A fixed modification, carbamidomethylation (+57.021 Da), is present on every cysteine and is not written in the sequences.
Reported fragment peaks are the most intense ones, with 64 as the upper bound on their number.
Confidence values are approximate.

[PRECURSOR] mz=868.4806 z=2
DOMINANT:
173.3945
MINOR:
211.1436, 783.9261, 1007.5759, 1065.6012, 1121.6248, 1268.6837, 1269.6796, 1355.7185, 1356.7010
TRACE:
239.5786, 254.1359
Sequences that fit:
  GIPLSFGGPYLGLFAAR (high, 90%)
Modified residues: none | Elemental formula: C84H126N20O20 | Monoisotopic mass: 1734.9457 Da | Mass error: +0.5 ppm | Cleavages seen: 4 of 16 | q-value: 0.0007 | Protein match: Putative glycine dehydrogenase (Decarboxylating) subunit 1 (gcvPA, A0A0D8FYA5) | Measured neutral mass: 1734.947 Da | Cleavage: one end was not made by the enzyme | Residues whose order the peaks leave open: G1-L4, P9-R17
Fragment matches:
| m/z | ion |
|---|---|
| 1007.5759 | y9 |
| 1121.6248 | y11 |
| 1268.6837 | y12 |
| 1269.6796 | y12+i |
| 1355.7185 | y13 |

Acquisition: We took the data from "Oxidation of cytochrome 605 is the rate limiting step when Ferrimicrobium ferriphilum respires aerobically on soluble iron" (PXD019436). The sample analysed here came from Ferrimicrobium acidiphilum DSM 19497. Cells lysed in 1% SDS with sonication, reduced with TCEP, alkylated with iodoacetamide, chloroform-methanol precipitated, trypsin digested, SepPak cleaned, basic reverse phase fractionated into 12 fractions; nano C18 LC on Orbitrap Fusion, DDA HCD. Sample details: run type: fraction series; strain: DSM 19497; material: cells; fraction: basic reverse phase fraction 08. Protein cleavage by trypsin. Note that the data were acquired on Orbitrap Fusion with HCD fragmentation.